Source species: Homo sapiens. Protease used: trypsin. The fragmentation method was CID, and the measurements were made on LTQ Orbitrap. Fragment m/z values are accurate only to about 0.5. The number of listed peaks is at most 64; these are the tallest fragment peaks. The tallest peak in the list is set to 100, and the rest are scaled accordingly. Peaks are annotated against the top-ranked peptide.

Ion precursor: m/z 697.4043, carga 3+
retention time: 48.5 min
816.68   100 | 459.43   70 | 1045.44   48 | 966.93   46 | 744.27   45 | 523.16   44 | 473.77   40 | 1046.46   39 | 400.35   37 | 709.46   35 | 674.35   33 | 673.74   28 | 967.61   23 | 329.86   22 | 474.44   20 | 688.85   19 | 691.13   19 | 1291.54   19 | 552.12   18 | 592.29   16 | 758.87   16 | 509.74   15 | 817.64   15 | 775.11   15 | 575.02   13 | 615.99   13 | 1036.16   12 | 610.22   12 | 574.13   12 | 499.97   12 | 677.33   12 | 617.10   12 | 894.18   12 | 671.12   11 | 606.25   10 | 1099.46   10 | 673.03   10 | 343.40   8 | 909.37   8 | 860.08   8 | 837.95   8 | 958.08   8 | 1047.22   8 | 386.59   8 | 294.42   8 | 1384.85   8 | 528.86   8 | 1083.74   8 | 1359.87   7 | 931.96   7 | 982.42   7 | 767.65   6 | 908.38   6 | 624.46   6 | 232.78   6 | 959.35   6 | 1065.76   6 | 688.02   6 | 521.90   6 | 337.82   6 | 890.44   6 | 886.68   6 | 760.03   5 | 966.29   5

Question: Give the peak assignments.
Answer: 459.43 is y5, 574.13 is y6 +D, 744.27 is y8 +AV, 1045.44 is y11 +GED, 523.16 is y11²⁺, 1291.54 is y13 +FV, 294.42 is b1²⁺ +(+229.16)-K(+229.16), 400.35 is b3²⁺ +VI, 473.77 is b4²⁺ +F, 552.12 is b6²⁺ +VG, 674.35 is b8²⁺ +ED, 709.46 is b9²⁺ +A, 758.87 is b10²⁺ +V, 816.68 is b11²⁺ +D, 909.37 is b14²⁺ +AGG, 1046.46 is y11 iso1

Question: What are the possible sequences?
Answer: (+229.16)-K(+229.16)VIFVGEDAVDAGGVR [very strong]

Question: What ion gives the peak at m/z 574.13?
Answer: m/z 574.13 represents y6, namely the last 6 residues (DAGGVR), charge 1+.